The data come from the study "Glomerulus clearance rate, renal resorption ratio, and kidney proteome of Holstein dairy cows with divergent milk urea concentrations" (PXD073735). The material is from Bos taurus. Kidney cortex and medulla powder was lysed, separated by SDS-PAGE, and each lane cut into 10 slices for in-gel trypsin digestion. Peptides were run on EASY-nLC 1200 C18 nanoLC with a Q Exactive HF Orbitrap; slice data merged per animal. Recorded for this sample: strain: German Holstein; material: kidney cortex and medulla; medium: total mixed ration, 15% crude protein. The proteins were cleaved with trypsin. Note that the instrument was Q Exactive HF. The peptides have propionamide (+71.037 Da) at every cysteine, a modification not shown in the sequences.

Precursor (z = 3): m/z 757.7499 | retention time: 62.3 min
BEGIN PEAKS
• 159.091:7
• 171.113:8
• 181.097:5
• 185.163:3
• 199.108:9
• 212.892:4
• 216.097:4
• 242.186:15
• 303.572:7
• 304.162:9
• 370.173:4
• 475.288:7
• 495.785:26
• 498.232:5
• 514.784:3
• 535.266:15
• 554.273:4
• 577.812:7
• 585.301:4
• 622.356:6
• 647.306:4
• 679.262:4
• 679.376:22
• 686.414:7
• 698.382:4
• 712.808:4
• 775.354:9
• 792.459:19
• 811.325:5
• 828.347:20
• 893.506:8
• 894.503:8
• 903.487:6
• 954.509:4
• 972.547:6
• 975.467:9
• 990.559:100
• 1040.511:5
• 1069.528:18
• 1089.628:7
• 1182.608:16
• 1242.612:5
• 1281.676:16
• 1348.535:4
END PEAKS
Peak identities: {"y4": 475.288, "y5 +F": 622.356, "y6 +G": 679.376, "y7 +I": 792.459, "y8 +T": 893.506, "y9 +P": 990.559, "y9^2": 495.785, "y10 +V": 1089.628, "b2 +LK": 242.186, "b10": 1069.528, "b10^2": 535.266, "b11 +I": 1182.608, "b12 +V": 1281.676, "y9-H2O": 972.547, "int. IG": 171.113, "int. PT-H2O": 181.097, "int. PT": 199.108, "int. QS": 216.097, "int. PSNA": 370.173, "int. PSNAQ": 498.232, "y8 13C": 894.503}
Assignment: LKPSNAQSQDIVPTIGFSIQK - 0.98
Modified residues: none
Cleavages seen: 9 of 20
Protein match: ADP-ribosylation factor-like protein 6 (ARL6, Q0IIM2)
Location: 37-57
Species: Bos taurus
Neutral mass: 2270.228 Da
Residues whose order the peaks leave open: L1-K2, P3-D10, S18-K21